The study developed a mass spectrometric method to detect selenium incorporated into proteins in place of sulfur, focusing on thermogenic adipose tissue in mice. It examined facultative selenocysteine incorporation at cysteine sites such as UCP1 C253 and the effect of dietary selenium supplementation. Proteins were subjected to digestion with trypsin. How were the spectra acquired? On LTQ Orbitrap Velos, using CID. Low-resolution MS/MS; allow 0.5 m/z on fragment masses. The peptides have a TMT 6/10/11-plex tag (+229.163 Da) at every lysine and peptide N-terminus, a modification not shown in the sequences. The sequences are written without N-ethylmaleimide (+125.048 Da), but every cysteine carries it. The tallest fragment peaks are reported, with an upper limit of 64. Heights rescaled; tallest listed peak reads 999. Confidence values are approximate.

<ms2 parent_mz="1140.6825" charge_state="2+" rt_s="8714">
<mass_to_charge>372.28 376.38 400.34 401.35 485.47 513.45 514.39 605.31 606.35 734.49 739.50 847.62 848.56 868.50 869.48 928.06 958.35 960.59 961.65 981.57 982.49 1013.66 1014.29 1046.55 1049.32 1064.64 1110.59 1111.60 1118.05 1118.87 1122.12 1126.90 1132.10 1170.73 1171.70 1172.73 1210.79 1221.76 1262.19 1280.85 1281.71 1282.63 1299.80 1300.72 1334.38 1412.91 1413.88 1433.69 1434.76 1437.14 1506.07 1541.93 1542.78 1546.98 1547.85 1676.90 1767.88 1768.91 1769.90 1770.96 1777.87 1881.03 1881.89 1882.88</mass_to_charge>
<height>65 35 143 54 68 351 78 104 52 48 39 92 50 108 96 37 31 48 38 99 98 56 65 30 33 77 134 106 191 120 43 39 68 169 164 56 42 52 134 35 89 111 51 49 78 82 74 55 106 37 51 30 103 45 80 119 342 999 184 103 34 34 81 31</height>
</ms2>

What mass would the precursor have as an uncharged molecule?
2279.350 Da [(m/z − 1.00728) × 2].

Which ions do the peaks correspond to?
376.38 -> y1; 605.31 -> y3; 734.49 -> y4; 847.62 -> y5; 960.59 -> y6; 1170.73 -> y8; 1299.80 -> y9; 1412.91 -> y10; 1541.93 -> y11; 1767.88 -> y13; 1881.03 -> y14; 400.34 -> b2; 513.45 -> b3; 739.50 -> b5; 868.50 -> b6; 981.57 -> b7; 1110.59 -> b8; 1433.69 -> b11; 1546.98 -> b12; 1281.71 -> y9-H2O; 1282.63 -> y9-NH3; 372.28 -> a2; 485.47 -> a3; 401.35 -> b2 M+1; 514.39 -> b3 M+1; 606.35 -> y3 M+1; 848.56 -> y5 M+1; 1111.60 -> b8 M+1; 1300.72 -> y9 M+1; 1413.88 -> y10 M+1

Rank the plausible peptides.
GLLPEELT(+27.99)PLILETQK
Estimated confidence: 90%

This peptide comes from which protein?
Electron transfer flavoprotein subunit alpha, mitochondrial (Etfa, Q99LC5), residues 86 to 101.